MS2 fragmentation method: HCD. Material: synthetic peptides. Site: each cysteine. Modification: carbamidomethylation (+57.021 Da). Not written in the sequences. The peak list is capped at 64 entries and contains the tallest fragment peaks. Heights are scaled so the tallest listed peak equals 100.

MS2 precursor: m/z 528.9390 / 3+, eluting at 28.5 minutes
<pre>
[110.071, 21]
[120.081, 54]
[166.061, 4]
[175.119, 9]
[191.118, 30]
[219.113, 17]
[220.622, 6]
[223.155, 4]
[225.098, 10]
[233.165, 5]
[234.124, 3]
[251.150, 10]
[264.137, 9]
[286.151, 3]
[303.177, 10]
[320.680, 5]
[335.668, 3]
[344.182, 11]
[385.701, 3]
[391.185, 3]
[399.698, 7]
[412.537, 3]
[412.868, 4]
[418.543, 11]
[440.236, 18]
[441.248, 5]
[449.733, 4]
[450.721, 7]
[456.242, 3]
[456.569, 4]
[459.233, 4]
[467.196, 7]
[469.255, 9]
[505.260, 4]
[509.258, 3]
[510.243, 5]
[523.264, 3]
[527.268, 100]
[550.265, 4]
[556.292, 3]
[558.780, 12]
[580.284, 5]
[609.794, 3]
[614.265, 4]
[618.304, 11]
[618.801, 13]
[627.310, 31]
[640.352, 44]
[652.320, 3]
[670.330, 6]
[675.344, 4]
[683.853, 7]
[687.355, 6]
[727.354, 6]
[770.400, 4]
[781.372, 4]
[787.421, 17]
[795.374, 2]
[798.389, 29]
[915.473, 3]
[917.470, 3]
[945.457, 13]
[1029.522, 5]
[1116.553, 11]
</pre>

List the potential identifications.
1. AFIHSNQFISHQR	very strong

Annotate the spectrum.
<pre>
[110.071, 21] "immonium H"
[120.081, 54] "immonium F"
[166.061, 4] "none"
[175.119, 9] "y1"
[191.118, 30] "a2"
[219.113, 17] "b2"
[220.622, 6] "y3²⁺"
[223.155, 4] "int. IH-CO"
[225.098, 10] "int. HS"
[233.165, 5] "none"
[234.124, 3] "none"
[251.150, 10] "int. IH"
[264.137, 9] "y4²⁺"
[286.151, 3] "y2-NH3"
[303.177, 10] "y2"
[320.680, 5] "y5²⁺"
[335.668, 3] "b6²⁺"
[344.182, 11] "none"
[385.701, 3] "y6-NH3²⁺"
[391.185, 3] "b7-NH3²⁺"
[399.698, 7] "b7²⁺"
[412.537, 3] "none"
[412.868, 4] "none"
[418.543, 11] "y10³⁺"
[440.236, 18] "y3"
[441.248, 5] "none"
[449.733, 4] "y7-NH3²⁺"
[450.721, 7] "none"
[456.242, 3] "none"
[456.569, 4] "none"
[459.233, 4] "none"
[467.196, 7] "int. HSNQ"
[469.255, 9] "b4"
[505.260, 4] "y12³⁺"
[509.258, 3] "y4-H2O"
[510.243, 5] "y4-NH3"
[523.264, 3] "precursor-NH3³⁺"
[527.268, 100] "y4"
[550.265, 4] "y9-NH3²⁺"
[556.292, 3] "b5"
[558.780, 12] "y9²⁺"
[580.284, 5] "none"
[609.794, 3] "none"
[614.265, 4] "none"
[618.304, 11] "y10-H2O²⁺"
[618.801, 13] "y10-NH3²⁺"
[627.310, 31] "y10²⁺"
[640.352, 44] "y5"
[652.320, 3] "b6-H2O"
[670.330, 6] "b6"
[675.344, 4] "y11-NH3²⁺"
[683.853, 7] "y11²⁺"
[687.355, 6] "none"
[727.354, 6] "none"
[770.400, 4] "y6-NH3"
[781.372, 4] "none"
[787.421, 17] "y6"
[795.374, 2] "none"
[798.389, 29] "b7"
[915.473, 3] "y7"
[917.470, 3] "none"
[945.457, 13] "b8"
[1029.522, 5] "y8"
[1116.553, 11] "y9"
</pre>